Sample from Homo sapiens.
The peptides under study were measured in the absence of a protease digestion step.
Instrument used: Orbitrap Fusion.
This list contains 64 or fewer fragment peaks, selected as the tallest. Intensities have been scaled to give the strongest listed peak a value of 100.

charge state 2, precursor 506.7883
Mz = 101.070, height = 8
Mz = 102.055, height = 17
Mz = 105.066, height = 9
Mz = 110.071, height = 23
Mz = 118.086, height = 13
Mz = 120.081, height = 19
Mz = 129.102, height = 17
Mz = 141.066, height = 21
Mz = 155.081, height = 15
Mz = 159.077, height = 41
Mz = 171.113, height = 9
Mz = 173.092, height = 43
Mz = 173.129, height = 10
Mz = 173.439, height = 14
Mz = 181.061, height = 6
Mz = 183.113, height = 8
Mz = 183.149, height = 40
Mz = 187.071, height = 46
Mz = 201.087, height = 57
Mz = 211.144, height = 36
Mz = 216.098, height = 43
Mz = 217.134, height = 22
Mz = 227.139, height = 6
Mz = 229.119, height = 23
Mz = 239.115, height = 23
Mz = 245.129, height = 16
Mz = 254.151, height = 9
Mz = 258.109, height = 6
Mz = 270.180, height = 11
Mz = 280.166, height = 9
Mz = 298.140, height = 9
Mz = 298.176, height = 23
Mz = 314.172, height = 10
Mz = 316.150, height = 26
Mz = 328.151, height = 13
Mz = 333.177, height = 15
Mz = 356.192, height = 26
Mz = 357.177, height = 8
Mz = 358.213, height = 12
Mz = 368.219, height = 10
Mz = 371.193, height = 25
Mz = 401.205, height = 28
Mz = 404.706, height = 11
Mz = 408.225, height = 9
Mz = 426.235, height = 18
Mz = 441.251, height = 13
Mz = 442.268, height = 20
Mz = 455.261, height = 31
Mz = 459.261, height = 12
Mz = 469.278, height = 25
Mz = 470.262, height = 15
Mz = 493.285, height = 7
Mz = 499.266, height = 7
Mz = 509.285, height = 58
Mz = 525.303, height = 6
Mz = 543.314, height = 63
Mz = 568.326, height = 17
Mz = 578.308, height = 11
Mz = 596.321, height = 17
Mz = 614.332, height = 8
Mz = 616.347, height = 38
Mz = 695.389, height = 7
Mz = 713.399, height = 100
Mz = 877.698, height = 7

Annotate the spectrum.
101.070 is immonium Q, 102.055 is immonium E, 118.086 is y1, 173.092 is a2, 201.087 is b2, 229.119 is y2-NH3, 254.151 is int GVP, 270.180 is int LGV, 280.166 is int PLS-H2O, 298.176 is int PLS, 314.172 is b3, 316.150 is y3-NH3, 333.177 is y3, 371.193 is b4, 426.235 is int PLSQ, 442.268 is a5, 470.262 is b5, 525.303 is y5-H2O, 543.314 is y5

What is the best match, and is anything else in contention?
AELGVPLSQV (99%)
Further peaks fit a co-eluting peptide: GELPFLTHV, charge 2, m/z 506.78; its peaks: 187.071 is b2, 356.192 is y3, 469.278 is y4, 616.347 is y5, 713.399 is y6